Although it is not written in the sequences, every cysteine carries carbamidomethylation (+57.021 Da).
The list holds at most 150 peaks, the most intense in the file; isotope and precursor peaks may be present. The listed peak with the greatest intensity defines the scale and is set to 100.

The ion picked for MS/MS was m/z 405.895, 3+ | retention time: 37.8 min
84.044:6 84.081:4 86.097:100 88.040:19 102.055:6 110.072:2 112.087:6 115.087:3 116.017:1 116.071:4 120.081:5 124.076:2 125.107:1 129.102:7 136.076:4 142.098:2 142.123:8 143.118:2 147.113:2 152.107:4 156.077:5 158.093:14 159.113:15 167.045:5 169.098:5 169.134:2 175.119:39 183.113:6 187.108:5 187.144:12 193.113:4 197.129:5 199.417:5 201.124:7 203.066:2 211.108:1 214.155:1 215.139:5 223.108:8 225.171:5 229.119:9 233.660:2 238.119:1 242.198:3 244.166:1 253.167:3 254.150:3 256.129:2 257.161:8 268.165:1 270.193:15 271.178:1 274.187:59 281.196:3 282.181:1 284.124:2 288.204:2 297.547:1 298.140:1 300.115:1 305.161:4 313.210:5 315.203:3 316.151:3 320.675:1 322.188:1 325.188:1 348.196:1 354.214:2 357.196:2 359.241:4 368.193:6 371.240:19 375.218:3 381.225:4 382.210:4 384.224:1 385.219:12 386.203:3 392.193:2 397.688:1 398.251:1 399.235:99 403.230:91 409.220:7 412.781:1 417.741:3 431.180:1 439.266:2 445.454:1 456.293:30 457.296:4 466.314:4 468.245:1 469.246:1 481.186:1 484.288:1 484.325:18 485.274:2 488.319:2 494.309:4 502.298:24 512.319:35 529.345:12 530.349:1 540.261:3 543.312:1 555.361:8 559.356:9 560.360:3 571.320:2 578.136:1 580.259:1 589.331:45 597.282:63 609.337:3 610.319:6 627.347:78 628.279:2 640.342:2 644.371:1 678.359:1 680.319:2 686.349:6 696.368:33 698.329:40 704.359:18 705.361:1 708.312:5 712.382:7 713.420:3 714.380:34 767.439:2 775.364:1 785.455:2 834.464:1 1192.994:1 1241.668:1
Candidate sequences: {"RLEIDSVEVR": "firm, 99%"}
PTMs: none
Chemical formula: C51H90N16O18
Theoretical neutral mass: 1214.6619 Da
Explained intensity: 68%
Bond coverage: 8 of 9
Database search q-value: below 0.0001
Measured neutral mass: 1214.663 Da
Order not shown by the fragments: R1-L2
Peak assignments: y1 at 175.119 | y2 at 274.187 | y3 at 403.230 | y4 at 502.298 | y5 at 589.331 | y6 at 704.359 | b2 at 270.193 | b3 at 399.235 | b4 at 512.319 | b5 at 627.347 | b6 at 714.380 | y1-NH3 at 158.093 | y2-NH3 at 257.161 | y3-H2O at 385.219 | y3-NH3 at 386.203 | y3-H2O^2 at 193.113 | y4-H2O at 484.288 | y4-NH3 at 485.274 | y5-H2O at 571.320 | y6-H2O at 686.349 | b2-NH3 at 253.167 | b3-H2O at 381.225 | b3-NH3 at 382.210 | b4-H2O at 494.309 | b5-H2O at 609.337 | b5-NH3 at 610.319 | b6-H2O at 696.368 | a2 at 242.198 | a3 at 371.240 | a4 at 484.325 | SV-CO internal at 159.113 | SV-H2O internal at 169.098 | SV internal at 187.108 | ID-CO internal at 201.124 | DS internal at 203.066 | ID internal at 229.119 | IDS-H2O internal at 298.140 | IDS internal at 316.151 | DSVE internal at 431.180 | immonium E-H2O at 84.044 | immonium L/I at 86.097 | immonium D at 88.040 | immonium E at 102.055 | immonium R-NH3 at 112.087 | y6+i at 705.361

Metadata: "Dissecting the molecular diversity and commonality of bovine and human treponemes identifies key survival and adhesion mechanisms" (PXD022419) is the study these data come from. Sample details: organism: Treponema phagedenis; material: cell pellet. Enzyme: trypsin. Data were collected on Q Exactive.